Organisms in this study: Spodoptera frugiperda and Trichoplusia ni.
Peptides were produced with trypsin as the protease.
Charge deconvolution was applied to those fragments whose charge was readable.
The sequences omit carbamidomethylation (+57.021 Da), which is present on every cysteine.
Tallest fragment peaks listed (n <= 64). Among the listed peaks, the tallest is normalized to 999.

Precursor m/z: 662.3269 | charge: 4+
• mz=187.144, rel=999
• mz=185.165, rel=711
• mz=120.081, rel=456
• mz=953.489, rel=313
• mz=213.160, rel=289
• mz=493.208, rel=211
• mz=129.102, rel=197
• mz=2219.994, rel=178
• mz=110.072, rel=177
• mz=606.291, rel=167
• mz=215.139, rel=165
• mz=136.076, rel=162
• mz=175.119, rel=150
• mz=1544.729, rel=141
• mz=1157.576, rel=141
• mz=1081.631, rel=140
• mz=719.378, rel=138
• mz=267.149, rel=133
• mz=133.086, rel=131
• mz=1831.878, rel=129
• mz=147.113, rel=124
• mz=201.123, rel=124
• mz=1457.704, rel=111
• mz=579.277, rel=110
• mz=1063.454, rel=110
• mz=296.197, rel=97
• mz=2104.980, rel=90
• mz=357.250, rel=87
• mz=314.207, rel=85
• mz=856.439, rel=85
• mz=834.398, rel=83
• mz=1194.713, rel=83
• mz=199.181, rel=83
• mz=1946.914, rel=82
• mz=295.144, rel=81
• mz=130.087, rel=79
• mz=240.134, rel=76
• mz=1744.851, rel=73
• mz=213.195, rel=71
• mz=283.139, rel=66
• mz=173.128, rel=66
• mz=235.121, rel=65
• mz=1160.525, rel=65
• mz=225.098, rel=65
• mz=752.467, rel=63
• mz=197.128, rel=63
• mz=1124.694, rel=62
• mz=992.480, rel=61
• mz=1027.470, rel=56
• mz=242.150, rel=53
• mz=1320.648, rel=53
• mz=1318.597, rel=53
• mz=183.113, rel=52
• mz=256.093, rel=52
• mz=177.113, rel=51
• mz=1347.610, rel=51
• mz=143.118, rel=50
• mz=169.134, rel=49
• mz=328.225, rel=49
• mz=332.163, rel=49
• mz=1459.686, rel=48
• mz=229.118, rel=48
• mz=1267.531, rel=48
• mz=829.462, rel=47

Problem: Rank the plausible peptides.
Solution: LVTIDGTDSSISHYGFPHLIGCEK, 0.99

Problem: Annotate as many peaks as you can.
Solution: 110.072 -> imm. H, 120.081 -> imm. F, 129.102 -> y1-H2O, 130.087 -> y1-NH3, 136.076 -> imm. Y, 147.113 -> y1, 173.128 -> internal-VT-CO, 183.113 -> internal-VT-H2O, 185.165 -> a2, 187.144 -> internal-TI-CO, 197.128 -> internal-TI-H2O, 201.123 -> internal-VT, 213.160 -> b2, 215.139 -> internal-TI, 225.098 -> internal-SH, 229.118 -> internal-ID, 235.121 -> internal-PH, 296.197 -> b3-H2O, 314.207 -> b3, 493.208 -> y4, 606.291 -> y5, 719.378 -> y6, 856.439 -> y7, 953.489 -> y8, 1157.576 -> y10, 1320.648 -> y11, 1457.704 -> y12, 1544.729 -> y13, 1744.851 -> y15, 1831.878 -> y16, 1946.914 -> y17, 2104.980 -> y19, 2219.994 -> y20

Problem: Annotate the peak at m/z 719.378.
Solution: That peak, m/z 719.378, is y6: the last 6 residues (LIGCEK), charge 1+.

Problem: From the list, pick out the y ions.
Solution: y1, y4, y5, y6, y7, y8, y10, y11, y12, y13, y15, y16, y17, y19 and y20.

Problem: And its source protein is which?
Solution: SFRICE_005555 (SFRICE_005555, A0A2H1VUY7, Spodoptera frugiperda), residues 85 to 108 (other genes whose proteins hold it: 1).